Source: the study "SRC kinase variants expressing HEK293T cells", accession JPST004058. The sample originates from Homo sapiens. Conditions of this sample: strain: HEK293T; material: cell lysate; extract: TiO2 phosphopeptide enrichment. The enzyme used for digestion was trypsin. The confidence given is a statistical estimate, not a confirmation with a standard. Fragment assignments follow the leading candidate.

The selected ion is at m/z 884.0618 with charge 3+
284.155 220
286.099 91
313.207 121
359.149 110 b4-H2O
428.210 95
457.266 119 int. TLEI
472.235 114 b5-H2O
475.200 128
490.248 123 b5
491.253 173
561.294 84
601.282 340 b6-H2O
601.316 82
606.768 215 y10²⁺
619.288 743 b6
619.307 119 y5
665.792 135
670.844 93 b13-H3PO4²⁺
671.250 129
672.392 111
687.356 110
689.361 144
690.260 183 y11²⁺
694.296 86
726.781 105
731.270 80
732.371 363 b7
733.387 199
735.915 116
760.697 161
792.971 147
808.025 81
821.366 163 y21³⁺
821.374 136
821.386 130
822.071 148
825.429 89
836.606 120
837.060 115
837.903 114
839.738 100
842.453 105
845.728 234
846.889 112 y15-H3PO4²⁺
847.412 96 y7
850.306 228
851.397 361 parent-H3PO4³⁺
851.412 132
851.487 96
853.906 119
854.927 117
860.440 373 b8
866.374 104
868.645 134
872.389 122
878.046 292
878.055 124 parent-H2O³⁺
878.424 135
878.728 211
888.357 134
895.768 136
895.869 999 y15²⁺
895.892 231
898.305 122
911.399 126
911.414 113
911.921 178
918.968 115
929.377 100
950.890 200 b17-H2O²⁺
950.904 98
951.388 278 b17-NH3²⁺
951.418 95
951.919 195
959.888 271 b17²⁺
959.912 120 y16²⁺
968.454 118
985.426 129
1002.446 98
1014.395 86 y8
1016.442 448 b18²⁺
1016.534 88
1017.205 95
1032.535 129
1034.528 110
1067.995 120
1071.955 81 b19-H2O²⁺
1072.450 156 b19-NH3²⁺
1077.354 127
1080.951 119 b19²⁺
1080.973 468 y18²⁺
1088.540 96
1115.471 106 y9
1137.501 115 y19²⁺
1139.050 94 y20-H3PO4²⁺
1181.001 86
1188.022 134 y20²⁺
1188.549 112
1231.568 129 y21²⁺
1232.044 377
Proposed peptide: STSTLEIQPSRAS(ph)PTS(ph)DIESVER [medium, 75%] / STSTLEIQPSRAS(ph)PT(ph)SDIESVER [very low, 15%] / STSTLEIQPS(ph)RASPTS(ph)DIESVER [very low, 5%]
The fragments leave the site open.
Protein: DDB1- and CUL4-associated factor 5 (DCAF5, Q96JK2)